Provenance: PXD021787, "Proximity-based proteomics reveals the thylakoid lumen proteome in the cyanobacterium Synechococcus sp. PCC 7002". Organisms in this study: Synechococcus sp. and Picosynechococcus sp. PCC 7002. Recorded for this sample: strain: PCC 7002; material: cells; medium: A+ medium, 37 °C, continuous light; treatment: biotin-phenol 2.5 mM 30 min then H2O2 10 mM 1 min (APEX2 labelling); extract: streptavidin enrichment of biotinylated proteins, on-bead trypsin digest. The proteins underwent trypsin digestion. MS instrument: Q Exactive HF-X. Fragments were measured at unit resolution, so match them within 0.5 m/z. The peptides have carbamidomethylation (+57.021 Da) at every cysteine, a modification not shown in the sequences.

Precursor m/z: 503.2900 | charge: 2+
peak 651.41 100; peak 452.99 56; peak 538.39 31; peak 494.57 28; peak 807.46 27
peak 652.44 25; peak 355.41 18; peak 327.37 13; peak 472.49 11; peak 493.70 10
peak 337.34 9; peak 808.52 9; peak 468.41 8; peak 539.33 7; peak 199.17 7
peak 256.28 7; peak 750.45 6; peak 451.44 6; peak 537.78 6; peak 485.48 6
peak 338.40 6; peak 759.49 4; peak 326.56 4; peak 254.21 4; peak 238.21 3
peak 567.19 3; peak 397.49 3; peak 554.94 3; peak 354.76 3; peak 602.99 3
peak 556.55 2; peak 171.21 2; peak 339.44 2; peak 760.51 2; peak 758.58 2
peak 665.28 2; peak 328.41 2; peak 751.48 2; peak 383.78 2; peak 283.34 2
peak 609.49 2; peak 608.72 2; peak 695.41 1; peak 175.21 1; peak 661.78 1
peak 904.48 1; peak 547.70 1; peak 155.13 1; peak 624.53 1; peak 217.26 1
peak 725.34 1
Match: TPGVISLYR (very strong)
Molecular formula: C46H76N12O13
Precursor error: -0.0 ppm
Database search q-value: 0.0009
Protein match: 4-hydroxy-3-methylbut-2-en-1-yl diphosphate synthase (ferredoxin) (ispG, B1XHZ7)
Location: 366-374
Precursor neutral mass: 1004.565 Da
Fragment annotation:
ion	m/z
a2+	171.21
b2+	199.17
b3-H2O+	238.21
b3+	256.28
y5++	326.56
a4+	327.37
b4-H2O+	337.34
b4+	355.41
y3+	451.44
y8++	452.99
b5+	468.41
prec-H2O++	494.57
y4+	538.39
y4+ isotope	539.33
y5+	651.41
y5+ isotope	652.44
y6+	750.45
y6+ isotope	751.48
y7+	807.46
y7+ isotope	808.52